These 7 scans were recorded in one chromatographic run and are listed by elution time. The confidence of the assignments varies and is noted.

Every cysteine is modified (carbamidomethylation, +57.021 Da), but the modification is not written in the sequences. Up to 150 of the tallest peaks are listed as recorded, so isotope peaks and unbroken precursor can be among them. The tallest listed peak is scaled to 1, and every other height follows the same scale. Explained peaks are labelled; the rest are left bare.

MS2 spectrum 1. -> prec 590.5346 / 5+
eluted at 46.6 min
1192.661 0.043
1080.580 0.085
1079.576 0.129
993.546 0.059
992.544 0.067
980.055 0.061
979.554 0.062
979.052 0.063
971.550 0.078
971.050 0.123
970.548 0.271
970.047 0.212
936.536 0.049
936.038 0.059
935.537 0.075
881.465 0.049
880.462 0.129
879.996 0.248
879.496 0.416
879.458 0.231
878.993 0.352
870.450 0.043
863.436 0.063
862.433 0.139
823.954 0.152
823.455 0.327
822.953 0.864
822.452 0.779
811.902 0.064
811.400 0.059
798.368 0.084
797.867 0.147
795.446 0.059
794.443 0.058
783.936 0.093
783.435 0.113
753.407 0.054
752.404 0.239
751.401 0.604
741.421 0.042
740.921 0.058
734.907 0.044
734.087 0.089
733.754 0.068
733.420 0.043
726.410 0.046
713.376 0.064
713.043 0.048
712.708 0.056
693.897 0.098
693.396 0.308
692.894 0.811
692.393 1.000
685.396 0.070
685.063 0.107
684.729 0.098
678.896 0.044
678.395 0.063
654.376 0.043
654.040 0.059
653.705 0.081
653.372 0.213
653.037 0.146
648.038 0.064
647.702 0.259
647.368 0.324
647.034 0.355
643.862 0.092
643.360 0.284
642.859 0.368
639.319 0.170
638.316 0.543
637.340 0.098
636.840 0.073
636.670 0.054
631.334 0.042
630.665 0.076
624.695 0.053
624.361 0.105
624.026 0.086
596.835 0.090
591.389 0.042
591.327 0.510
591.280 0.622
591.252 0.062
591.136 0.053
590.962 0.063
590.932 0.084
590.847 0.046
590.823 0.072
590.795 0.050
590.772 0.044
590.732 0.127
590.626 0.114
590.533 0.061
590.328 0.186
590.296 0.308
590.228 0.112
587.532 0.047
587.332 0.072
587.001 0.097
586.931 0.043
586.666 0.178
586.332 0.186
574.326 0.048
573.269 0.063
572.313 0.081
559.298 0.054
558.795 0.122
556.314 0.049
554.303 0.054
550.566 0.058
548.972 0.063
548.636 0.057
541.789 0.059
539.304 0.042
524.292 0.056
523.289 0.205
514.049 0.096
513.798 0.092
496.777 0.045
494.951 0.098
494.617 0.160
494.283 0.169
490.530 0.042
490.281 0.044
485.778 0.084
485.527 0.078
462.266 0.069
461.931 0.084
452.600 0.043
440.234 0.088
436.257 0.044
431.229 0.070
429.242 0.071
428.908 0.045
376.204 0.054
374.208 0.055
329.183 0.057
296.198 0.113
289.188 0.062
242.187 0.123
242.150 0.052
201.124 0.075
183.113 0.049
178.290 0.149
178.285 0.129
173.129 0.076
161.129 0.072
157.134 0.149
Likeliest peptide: no peptide assigned

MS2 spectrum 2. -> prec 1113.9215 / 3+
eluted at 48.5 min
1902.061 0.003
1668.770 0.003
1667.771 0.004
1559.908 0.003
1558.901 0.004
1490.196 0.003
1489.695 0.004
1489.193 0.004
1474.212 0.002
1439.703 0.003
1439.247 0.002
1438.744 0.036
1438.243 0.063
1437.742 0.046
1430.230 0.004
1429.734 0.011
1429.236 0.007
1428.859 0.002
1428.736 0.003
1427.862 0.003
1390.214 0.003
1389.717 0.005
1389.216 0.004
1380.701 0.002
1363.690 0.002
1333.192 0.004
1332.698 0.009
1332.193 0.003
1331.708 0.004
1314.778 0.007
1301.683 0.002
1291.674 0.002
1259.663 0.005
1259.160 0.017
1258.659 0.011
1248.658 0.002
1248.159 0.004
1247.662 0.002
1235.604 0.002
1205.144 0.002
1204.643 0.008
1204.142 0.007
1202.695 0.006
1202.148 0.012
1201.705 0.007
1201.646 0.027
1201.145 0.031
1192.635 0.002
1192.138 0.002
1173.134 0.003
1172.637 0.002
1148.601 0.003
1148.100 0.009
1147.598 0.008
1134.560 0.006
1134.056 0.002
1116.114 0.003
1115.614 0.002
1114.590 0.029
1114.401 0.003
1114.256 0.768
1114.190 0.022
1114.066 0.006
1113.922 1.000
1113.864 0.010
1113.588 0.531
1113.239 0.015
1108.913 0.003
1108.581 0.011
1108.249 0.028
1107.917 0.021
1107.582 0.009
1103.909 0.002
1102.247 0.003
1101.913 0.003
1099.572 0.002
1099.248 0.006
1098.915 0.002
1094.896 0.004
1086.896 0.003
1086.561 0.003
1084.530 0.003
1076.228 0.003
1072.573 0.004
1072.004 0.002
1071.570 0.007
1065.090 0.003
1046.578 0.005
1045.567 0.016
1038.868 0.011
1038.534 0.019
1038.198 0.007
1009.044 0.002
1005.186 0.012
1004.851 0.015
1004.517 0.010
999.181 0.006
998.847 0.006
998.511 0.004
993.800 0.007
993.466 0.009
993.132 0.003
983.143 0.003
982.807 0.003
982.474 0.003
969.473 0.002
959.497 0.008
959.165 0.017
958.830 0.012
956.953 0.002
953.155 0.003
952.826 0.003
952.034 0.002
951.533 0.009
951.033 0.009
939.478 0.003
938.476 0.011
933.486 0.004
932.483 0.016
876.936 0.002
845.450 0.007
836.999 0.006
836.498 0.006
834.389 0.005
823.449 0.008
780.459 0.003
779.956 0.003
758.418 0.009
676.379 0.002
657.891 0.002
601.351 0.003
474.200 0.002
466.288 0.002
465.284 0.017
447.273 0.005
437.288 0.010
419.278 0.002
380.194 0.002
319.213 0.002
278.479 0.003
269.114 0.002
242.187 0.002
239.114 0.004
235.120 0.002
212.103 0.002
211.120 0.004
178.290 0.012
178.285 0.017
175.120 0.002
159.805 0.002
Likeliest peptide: no reliable match

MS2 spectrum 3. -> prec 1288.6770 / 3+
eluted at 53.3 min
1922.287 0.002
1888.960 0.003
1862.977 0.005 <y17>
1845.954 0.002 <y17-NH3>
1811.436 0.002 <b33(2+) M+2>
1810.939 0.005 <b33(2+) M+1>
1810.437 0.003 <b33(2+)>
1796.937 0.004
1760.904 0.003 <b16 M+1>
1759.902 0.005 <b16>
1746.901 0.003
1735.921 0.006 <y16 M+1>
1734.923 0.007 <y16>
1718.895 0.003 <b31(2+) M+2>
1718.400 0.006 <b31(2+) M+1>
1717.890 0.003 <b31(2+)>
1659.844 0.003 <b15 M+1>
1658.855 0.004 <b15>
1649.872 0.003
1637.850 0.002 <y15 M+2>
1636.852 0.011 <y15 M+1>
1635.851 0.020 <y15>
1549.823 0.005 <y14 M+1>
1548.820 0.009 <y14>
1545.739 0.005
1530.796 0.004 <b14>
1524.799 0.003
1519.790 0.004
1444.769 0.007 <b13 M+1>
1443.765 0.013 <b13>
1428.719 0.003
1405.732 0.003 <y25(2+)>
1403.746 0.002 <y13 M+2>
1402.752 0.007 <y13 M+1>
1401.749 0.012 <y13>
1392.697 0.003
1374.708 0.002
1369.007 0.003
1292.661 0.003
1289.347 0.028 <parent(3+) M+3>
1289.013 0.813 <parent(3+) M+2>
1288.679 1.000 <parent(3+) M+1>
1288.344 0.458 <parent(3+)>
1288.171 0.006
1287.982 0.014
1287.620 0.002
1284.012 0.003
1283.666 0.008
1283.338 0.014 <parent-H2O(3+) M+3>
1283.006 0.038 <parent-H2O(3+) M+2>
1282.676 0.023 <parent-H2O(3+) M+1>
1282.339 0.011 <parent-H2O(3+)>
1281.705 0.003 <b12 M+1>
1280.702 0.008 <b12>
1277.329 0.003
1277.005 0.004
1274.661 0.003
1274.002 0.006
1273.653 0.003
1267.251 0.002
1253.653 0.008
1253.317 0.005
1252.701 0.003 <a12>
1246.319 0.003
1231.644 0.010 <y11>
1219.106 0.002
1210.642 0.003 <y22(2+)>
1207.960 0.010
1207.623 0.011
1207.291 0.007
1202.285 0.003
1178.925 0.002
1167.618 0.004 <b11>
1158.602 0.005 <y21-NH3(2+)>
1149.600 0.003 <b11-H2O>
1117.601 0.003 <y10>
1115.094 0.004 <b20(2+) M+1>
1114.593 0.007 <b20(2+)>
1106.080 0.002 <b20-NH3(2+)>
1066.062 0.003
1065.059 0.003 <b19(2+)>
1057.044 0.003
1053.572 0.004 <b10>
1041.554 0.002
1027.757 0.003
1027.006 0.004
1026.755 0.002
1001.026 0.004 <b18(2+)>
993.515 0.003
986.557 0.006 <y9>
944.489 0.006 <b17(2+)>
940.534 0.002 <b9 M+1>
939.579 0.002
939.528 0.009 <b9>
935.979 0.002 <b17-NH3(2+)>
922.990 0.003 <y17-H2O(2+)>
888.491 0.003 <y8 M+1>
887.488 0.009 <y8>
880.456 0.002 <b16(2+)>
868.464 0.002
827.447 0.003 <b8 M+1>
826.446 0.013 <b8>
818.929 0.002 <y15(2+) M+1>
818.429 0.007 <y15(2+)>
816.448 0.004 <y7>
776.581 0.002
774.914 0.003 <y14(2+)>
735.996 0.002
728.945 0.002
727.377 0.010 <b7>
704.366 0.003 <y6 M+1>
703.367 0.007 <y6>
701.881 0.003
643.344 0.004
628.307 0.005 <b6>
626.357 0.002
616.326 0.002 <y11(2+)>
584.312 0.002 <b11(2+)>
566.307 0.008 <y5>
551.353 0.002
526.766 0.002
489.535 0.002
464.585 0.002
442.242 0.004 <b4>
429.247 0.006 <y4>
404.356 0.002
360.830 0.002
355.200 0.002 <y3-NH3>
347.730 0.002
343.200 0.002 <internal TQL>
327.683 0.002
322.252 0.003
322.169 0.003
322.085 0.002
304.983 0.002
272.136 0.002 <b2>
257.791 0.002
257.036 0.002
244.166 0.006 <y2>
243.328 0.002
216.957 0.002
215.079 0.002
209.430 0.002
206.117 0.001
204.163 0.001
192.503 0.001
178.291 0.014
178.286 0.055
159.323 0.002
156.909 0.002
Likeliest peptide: RDAVGEVVLNNLYSQTQLQVSFGINMVALHHGQPK selected as M+1 (firm, 99%)
Share of listed intensity explained: 90% | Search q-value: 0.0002 | Species: Escherichia coli

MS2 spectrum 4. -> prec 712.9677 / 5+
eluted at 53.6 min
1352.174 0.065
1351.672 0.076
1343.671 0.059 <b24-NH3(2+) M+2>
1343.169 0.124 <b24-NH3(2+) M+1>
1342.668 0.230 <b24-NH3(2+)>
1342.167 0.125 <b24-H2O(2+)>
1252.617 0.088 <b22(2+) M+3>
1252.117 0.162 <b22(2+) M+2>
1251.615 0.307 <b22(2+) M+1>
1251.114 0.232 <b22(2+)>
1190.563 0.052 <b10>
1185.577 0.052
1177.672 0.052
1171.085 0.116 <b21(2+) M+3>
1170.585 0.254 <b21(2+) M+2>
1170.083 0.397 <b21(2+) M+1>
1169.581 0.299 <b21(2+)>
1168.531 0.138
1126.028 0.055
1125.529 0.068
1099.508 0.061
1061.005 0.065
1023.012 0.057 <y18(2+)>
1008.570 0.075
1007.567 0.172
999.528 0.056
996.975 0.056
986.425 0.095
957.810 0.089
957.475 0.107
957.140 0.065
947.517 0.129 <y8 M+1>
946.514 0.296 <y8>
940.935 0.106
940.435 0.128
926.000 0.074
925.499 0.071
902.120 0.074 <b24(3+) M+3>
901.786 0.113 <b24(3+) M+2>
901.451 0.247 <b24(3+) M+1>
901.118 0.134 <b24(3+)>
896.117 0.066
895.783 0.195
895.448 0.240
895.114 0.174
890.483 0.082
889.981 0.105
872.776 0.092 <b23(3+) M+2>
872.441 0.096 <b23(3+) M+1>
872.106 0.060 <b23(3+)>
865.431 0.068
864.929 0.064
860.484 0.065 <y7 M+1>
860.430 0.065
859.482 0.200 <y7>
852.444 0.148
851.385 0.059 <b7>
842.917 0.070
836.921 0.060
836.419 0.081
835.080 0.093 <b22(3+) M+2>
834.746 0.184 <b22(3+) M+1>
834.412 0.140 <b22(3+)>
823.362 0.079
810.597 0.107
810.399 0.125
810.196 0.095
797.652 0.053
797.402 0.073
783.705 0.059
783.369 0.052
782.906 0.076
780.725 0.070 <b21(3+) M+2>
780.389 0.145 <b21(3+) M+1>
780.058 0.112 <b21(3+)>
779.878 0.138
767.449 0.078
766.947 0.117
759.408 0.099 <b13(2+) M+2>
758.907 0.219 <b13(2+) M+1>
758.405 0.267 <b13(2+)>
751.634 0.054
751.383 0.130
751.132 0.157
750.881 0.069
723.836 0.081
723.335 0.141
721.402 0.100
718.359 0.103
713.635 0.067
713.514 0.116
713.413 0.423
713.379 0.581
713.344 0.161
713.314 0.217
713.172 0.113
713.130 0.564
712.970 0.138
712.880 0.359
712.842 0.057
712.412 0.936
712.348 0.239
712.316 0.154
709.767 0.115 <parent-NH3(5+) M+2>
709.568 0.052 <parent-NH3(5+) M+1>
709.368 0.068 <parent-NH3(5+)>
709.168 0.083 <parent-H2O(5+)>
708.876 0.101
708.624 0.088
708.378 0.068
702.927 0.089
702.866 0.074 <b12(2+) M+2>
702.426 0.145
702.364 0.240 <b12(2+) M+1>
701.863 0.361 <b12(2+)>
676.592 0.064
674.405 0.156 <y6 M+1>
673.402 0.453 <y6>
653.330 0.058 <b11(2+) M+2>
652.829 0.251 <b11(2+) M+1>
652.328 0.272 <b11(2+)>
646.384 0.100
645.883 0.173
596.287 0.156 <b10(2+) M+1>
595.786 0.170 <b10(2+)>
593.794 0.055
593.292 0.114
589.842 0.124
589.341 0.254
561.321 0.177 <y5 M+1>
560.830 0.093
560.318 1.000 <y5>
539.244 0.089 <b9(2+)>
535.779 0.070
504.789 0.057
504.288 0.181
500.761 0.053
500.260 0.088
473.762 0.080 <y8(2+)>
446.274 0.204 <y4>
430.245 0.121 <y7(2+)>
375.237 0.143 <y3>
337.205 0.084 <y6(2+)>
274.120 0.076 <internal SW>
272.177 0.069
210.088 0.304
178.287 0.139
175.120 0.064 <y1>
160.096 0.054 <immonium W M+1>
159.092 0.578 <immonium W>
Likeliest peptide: SHHPYQTPELLVLPVTHGDTDYLSWLNASLR selected as M+1 (firm, 99%)
Share of listed intensity explained: 48% | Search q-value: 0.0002 | Species: Escherichia coli

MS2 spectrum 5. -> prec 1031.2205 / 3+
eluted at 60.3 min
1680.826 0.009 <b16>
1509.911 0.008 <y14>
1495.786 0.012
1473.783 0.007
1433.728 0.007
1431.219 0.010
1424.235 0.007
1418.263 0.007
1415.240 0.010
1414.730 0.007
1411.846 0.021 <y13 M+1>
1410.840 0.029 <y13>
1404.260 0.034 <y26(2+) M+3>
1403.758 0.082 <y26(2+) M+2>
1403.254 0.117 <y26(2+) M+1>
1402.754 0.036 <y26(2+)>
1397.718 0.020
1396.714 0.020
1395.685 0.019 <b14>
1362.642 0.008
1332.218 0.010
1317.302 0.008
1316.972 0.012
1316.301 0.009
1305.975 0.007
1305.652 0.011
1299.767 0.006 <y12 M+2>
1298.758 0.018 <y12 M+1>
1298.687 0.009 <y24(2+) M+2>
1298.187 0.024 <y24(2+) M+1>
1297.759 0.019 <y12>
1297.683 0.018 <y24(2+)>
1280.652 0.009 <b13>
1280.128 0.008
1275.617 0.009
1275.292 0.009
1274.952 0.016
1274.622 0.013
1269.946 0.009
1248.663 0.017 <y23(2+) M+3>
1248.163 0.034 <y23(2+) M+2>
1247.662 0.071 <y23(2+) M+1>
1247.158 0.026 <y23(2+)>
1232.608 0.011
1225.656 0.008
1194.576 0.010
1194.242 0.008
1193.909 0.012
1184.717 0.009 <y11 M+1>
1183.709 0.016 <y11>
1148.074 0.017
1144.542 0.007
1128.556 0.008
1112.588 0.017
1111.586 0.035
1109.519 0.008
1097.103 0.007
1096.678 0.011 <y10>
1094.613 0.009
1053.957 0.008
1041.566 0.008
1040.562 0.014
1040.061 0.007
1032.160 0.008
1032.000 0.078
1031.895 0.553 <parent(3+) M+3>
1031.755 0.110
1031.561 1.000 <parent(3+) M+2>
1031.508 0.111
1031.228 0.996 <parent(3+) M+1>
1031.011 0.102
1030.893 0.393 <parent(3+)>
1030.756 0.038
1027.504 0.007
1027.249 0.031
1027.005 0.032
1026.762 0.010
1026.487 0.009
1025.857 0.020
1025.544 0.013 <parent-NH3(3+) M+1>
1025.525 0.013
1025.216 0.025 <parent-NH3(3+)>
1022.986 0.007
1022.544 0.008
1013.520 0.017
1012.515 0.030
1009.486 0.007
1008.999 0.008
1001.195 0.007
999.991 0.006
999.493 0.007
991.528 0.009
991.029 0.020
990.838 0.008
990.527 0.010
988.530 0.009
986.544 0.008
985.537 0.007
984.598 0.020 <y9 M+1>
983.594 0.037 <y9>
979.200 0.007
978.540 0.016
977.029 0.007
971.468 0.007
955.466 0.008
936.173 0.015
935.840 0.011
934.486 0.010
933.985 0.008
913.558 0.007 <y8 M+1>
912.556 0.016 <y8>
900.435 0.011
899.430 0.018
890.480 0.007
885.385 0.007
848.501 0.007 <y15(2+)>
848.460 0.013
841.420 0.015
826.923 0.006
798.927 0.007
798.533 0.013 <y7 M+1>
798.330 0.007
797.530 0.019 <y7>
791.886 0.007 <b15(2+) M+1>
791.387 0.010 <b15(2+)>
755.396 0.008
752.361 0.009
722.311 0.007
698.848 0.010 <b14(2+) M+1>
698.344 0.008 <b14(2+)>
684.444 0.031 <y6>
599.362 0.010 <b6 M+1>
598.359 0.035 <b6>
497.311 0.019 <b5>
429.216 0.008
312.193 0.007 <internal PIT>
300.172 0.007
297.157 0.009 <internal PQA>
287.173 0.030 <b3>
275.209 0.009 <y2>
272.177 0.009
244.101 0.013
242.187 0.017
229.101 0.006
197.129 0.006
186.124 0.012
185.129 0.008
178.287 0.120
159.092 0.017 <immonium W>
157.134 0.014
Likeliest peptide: TGKPITPEAENAADWVLNSLADLPQAIKK selected as M+1 (good, 90%)
Share of listed intensity explained: 71% | Species: Escherichia coli

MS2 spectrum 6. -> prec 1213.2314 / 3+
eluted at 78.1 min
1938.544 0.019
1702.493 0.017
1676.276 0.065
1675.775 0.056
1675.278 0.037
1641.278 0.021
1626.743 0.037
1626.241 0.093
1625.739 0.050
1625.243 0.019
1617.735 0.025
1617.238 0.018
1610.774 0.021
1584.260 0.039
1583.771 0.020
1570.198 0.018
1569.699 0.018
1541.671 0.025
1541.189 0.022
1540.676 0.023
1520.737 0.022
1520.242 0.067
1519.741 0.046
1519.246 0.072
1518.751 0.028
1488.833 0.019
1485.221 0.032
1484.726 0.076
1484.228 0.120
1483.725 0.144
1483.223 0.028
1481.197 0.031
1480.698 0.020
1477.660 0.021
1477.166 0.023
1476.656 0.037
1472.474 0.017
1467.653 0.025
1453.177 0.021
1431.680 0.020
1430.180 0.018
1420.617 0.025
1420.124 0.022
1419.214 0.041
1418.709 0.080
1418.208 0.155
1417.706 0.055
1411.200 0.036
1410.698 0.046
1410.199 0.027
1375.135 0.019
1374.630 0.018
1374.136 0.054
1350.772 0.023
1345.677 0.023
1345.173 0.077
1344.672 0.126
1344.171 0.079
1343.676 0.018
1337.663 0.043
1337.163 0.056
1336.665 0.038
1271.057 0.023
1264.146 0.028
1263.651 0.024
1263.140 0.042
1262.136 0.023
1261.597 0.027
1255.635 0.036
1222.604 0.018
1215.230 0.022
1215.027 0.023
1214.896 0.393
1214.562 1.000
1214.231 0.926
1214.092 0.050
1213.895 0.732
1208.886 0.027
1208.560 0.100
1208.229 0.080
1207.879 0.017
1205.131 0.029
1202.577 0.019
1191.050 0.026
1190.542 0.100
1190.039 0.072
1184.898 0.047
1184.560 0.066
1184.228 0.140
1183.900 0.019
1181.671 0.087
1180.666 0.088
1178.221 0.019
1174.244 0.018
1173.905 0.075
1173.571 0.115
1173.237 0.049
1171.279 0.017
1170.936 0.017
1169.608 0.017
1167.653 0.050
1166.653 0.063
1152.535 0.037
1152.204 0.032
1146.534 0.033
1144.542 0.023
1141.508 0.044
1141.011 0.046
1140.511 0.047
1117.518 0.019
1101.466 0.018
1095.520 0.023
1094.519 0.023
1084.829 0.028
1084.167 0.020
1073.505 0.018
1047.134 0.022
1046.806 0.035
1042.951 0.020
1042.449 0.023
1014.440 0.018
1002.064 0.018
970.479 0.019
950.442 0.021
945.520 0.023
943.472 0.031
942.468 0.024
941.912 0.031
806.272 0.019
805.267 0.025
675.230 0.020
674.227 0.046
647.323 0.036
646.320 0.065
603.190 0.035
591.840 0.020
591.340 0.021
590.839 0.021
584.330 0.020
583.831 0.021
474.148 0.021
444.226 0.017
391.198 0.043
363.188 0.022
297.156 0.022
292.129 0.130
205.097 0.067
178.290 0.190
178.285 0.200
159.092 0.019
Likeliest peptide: no confident match

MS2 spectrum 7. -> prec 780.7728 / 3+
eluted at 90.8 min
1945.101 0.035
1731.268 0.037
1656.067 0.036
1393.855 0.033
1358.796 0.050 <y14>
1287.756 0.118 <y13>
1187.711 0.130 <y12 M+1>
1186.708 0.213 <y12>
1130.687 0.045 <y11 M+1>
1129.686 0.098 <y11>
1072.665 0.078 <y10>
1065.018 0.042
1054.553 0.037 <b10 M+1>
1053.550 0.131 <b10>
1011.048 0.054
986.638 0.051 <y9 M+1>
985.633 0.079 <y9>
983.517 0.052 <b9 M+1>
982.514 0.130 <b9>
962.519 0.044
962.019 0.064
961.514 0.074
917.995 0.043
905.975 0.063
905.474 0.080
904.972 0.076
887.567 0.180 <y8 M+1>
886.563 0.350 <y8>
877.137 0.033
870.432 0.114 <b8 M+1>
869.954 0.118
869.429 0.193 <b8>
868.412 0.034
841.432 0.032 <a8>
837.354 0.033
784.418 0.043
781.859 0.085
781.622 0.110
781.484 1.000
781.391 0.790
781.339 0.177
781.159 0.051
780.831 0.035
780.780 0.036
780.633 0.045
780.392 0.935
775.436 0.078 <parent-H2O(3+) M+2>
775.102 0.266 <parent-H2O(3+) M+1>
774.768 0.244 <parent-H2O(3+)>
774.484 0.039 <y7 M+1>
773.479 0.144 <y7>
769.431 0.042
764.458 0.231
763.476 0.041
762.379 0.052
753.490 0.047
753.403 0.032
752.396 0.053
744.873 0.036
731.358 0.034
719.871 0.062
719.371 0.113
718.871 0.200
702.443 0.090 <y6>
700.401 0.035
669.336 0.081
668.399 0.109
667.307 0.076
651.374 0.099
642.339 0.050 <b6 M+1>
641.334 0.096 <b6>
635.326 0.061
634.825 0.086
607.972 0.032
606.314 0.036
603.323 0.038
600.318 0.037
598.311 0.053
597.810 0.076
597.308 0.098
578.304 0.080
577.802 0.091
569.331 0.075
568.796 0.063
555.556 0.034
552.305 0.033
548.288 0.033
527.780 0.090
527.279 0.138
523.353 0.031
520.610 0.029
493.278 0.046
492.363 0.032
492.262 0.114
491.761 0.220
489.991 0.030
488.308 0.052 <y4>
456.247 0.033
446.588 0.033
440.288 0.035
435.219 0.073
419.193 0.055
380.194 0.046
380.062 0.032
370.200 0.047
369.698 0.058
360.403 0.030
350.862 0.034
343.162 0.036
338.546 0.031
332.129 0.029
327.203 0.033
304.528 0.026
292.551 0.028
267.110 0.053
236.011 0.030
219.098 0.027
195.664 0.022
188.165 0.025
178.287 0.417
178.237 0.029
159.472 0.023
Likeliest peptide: M(+15.99)ALIVD(-18.01)PMLATGGSVIATIDLLK (fair, 80%)

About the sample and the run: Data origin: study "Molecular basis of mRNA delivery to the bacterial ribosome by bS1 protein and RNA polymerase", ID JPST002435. The sample was obtained from Escherichia coli. Experimental condition: fraction: peptide SEC fraction 6. Proteins were digested with trypsin. Instrument = Orbitrap Fusion Lumos; fragmentation = HCD.